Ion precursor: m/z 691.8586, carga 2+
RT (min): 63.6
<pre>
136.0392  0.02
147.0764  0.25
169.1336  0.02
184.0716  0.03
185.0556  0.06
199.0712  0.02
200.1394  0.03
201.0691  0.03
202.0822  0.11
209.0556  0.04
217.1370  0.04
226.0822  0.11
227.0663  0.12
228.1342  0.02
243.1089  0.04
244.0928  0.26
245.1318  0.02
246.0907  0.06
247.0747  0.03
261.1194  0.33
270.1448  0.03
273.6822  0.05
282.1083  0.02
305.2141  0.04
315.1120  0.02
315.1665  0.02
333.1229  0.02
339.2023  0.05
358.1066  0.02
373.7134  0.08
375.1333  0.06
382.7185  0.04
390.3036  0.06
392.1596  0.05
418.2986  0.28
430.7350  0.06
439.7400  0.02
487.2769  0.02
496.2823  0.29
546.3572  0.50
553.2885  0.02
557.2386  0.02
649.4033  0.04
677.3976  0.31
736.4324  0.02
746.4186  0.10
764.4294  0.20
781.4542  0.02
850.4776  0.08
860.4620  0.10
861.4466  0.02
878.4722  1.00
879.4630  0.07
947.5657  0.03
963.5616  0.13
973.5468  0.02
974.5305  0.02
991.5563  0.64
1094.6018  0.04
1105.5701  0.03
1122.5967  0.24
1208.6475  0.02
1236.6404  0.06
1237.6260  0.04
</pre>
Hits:
1. (+304.21)-IQMSNLMNQ | 0.99
Mods: a TMTpro tag on the N-terminus; Elemental formula: C51[13C]7H100N14[15N]2O18S2; Theoretical neutral mass: 1381.7018 Da; Error: +0.6 ppm; Intensity explained: 80%; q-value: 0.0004; Protein: V-type proton ATPase subunit E 1 (Atp6v1e1, P50518); Protein positions: 70-78; Taxon: Mus musculus; Peptide ends: one end was not made by the enzyme
Fragment annotation:
ion	m/z
y1	147.08
y2	261.12
y3	392.16
b1	418.30
b2	546.36
b3	677.40
b4	764.43
b5	878.47
b6	991.56
b7	1122.60
b8	1236.64
y2-H2O	243.11
y2-NH3	244.09
y3-NH3	375.13
b4-H2O	746.42
b5-H2O	860.46
b5-NH3	861.45
b6-H2O	973.55
b6-NH3	974.53
b7-NH3	1105.57
a1	390.30
a3	649.40
a4	736.43
a5	850.48
a6	963.56
a7	1094.60
a8	1208.65
internal-SN-H2O	184.07
internal-NL-CO	200.14
internal-SN	202.08
internal-LM-CO	217.14
internal-NL	228.13
internal-LM	245.13
internal-MN	246.09
internal-MSN-H2O	315.11
internal-SNL	315.17
internal-MSN	333.12
tag ion	305.21

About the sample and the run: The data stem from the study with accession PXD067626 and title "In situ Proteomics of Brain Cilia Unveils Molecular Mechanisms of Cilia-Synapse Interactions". The sample under study is from Mus musculus. Streptavidin bead enrichment of biotinylated proteins, on-bead trypsin digestion, TMTpro labelling, pooling, high-pH reversed-phase fractionation (6 or 12 fractions); nanoLC on Accucore C18 with FAIMS on Orbitrap Exploris 480 or Ascend, HCD MS2. Experimental condition: extract: streptavidin-enriched biotinylated proteins; fraction: fraction 8. Peptides were generated by digestion with trypsin. The fragments were produced by HCD.